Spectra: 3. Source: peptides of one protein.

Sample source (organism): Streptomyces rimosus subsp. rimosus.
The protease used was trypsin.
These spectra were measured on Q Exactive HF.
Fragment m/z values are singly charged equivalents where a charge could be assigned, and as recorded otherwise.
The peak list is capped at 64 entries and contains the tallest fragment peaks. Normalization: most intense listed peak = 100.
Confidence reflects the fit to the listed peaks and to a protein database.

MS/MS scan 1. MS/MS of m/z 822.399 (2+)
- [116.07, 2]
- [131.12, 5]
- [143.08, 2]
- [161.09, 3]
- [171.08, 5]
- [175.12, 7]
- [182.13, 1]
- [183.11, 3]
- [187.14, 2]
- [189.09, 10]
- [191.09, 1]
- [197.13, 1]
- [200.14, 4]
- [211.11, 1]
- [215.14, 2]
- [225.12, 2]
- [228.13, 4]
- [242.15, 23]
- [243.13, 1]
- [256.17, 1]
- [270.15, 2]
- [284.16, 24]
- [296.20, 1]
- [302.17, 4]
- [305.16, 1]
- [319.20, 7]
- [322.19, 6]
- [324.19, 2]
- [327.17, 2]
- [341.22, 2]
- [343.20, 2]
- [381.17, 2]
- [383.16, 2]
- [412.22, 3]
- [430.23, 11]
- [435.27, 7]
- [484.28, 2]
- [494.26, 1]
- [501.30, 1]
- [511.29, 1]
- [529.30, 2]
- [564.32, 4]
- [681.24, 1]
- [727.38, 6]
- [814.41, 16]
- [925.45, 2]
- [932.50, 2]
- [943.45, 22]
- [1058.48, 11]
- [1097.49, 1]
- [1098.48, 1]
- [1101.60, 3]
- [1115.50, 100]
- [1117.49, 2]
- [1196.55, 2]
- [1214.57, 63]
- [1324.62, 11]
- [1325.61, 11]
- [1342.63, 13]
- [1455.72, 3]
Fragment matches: y(1) = 175.12; y(2) = 322.19; y(3) = 435.27; y(4) = 564.32; y(5) = 727.38; y(6) = 814.41; y(7) = 943.45; y(8) = 1058.48; y(9) = 1115.50; y(10) = 1214.57; y(11) = 1342.63; y(12) = 1455.72; b(2) = 189.09; b(3) = 302.17; b(4) = 430.23; b(5) = 529.30; y(2)-NH3 = 305.16; y(7)-H2O = 925.45; y(9)-H2O = 1097.49; y(9)-NH3 = 1098.48; y(10)-H2O = 1196.55; y(11)-H2O = 1324.62; y(11)-NH3 = 1325.61; b(2)-H2O = 171.08; b(3)-H2O = 284.16; b(4)-H2O = 412.22; b(5)-H2O = 511.29; a(2) = 161.09; a(5) = 501.30; int. TL-CO = 187.14; int. TL-H2O = 197.13; int. QV-CO = 200.14; int. TL = 215.14; int. EI-H2O = 225.12; int. QV = 228.13; int. LQ = 242.15; int. EI = 243.13; int. LQV = 341.22; int. TLQ = 343.20
Best candidate: STLQVGDESYEIFR
Confidence: confident

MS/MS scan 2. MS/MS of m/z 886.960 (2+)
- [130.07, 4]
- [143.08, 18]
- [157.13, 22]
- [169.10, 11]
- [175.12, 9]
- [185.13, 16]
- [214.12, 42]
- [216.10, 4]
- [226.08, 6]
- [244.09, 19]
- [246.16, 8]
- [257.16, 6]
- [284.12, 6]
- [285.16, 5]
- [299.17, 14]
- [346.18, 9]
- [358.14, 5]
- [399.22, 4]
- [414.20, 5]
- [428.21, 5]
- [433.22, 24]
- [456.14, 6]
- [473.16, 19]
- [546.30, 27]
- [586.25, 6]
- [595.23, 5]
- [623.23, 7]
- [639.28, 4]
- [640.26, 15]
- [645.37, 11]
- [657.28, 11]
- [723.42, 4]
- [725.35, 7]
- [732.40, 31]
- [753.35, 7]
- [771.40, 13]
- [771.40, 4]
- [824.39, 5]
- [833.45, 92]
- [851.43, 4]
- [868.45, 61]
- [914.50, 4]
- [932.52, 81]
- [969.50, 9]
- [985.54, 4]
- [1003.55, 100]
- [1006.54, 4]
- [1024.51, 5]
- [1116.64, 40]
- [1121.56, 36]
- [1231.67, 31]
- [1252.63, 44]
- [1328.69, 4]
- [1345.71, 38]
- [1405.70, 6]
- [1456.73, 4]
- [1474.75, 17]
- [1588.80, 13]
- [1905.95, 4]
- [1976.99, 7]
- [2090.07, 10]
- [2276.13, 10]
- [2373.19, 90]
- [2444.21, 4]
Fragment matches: y(1) = 175.12; y(3) = 346.18; y(4) = 433.22; y(5) = 546.30; y(6) = 645.37; y(7) = 732.40; y(8) = 833.45; y(9) = 932.52; y(10) = 1003.55; y(11) = 1116.64; y(12) = 1231.67; y(13) = 1345.71; y(14) = 1474.75; y(15) = 1588.80; b(2) = 185.13; b(3) = 299.17; b(4) = 428.21; b(6) = 657.28; y(10)-H2O = 985.54; y(13)-NH3 = 1328.69; y(14)-H2O = 1456.73; b(6)-H2O = 639.28; b(6)-NH3 = 640.26; b(7)-NH3 = 753.35; b(8)-NH3 = 824.39; a(2) = 157.13; int. NE-CO = 216.10; int. NE-H2O = 226.08; int. NE = 244.09; int. NEN = 358.14; int. DLAV = 399.22; int. NDLA = 414.20; int. NEND = 473.16
Best candidate: AINENDLAVTSVLSGNR
Confidence: confident

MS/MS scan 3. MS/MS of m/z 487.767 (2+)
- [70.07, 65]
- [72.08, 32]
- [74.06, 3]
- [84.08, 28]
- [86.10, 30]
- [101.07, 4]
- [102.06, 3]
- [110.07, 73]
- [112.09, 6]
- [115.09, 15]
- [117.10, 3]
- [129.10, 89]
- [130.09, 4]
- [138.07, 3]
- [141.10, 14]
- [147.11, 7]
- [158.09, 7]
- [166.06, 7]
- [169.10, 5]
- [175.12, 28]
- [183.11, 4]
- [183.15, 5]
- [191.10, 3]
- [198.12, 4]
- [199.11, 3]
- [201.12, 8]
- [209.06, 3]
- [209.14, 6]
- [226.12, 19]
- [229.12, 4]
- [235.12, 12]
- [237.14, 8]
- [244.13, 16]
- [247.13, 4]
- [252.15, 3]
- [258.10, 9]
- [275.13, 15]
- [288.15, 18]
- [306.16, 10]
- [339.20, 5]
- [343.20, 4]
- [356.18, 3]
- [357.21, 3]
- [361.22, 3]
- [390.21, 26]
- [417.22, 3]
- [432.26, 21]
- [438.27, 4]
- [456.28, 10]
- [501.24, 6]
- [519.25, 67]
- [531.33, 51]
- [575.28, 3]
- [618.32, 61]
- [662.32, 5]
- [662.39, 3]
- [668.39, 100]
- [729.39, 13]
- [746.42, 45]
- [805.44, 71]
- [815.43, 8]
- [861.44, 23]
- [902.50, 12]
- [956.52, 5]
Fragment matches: y(1) = 175.12; y(4) = 390.21; y(5) = 519.25; y(6) = 618.32; y(7) = 746.42; y(8) = 861.44; b(2) = 229.12; b(3) = 357.21; b(4) = 456.28; y(1)-NH3 = 158.09; y(5)-H2O = 501.24; y(7)-NH3 = 729.39; b(3)-H2O = 339.20; b(4)-H2O = 438.27; b(7)-H2O++ = 356.18; a(2) = 201.12; int. DKV = 343.20; V immonium = 72.08; K-NH3 immonium = 84.08; L/I immonium = 86.10; E immonium = 102.06; R-NH3 immonium = 112.09
Best candidate: LDKVEGSAR
Confidence: confident

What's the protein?
Aconitate hydratase (acnA, A0ABY3YWV9).

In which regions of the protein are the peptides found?
STLQVGDESYEIFR (10-23), LDKVEGSAR (24-32), AINENDLAVTSVLSGNR (530-546).

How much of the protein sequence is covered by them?
40/905 residues (4%).